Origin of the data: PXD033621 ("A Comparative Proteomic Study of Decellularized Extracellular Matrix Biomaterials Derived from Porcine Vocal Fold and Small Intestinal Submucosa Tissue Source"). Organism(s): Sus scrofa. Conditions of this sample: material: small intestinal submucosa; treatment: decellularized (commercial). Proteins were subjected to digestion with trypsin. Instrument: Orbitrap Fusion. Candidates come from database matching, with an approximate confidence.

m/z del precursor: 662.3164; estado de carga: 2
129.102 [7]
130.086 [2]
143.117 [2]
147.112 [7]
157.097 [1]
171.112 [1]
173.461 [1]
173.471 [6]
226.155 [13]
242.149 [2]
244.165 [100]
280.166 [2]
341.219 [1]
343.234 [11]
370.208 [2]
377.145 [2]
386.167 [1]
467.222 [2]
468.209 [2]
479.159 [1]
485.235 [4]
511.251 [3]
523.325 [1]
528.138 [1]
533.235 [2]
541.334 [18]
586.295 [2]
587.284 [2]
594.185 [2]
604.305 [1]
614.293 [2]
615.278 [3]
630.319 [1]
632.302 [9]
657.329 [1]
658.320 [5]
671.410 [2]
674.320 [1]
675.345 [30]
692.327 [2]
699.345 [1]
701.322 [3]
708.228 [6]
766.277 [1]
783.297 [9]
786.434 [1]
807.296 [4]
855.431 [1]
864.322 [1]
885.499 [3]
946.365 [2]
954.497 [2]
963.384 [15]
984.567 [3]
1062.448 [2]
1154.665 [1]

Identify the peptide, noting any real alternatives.
VGVNDFC[Trioxidation]PTVPK - 90%

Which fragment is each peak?
* 129.102 = a2+
* 130.086 = y1-NH3+
* 147.112 = y1+
* 157.097 = b2+
* 226.155 = y2-H2O+
* 244.165 = y2+
* 343.234 = y3+
* 370.208 = b4+
* 377.145 = int NDF
* 386.167 = int GVND
* 467.222 = b5-H2O+
* 468.209 = b5-NH3+
* 485.235 = b5+
* 523.325 = y5-H2O+
* 528.138 = int NDFC[Trioxidation]
* 541.334 = y5+
* 604.305 = a6+
* 614.293 = b6-H2O+
* 615.278 = b6-NH3+
* 632.302 = b6+
* 674.320 = y6-H2O+
* 692.327 = y6+
* 766.277 = b7-NH3+
* 783.297 = b7+
* 963.384 = b9-H2O+
* 1062.448 = b10-H2O+

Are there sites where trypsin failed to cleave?
The peptide contains none.